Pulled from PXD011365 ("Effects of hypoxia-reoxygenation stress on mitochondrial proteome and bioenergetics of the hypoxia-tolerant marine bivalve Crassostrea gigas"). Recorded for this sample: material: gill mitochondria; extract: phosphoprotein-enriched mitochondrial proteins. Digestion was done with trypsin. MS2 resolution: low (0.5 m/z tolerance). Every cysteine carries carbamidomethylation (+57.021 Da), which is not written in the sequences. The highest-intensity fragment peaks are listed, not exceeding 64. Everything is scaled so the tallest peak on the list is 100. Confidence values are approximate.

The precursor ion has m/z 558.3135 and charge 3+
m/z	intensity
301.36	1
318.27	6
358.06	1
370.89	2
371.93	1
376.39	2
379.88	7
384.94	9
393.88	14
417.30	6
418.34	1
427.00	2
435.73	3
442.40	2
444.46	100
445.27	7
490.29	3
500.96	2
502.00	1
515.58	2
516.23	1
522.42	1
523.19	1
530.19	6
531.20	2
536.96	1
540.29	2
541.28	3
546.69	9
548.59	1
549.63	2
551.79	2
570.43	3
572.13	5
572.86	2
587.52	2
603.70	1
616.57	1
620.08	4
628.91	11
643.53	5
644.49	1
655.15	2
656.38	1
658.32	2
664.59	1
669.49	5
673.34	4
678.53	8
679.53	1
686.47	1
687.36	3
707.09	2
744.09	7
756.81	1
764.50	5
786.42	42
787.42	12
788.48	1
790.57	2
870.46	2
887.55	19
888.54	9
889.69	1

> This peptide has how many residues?
Residues: 15.

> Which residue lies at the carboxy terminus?
K (lysine).

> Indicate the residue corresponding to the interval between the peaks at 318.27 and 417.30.
The separation is 99.03, consistent with valine (V) at residue mass 99.07.

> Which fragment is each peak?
{"318.27": "y3 +GNK", "417.30": "y4 +V", "643.53": "y6 +LL", "887.55": "y8 +PF", "444.46": "y8++", "673.34": "b6", "786.42": "b7 +I", "393.88": "b7++", "628.91": "b11++", "678.53": "b12++ +V", "707.09": "b13++ +G", "384.94": "b7-H2O++", "418.34": "y4 isotope", "644.49": "y6 isotope", "888.54": "y8 isotope"}

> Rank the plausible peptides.
1. VKNDDTIPFLLVGNK, probability 0.99

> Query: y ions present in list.
y3, y4, y6 and y8.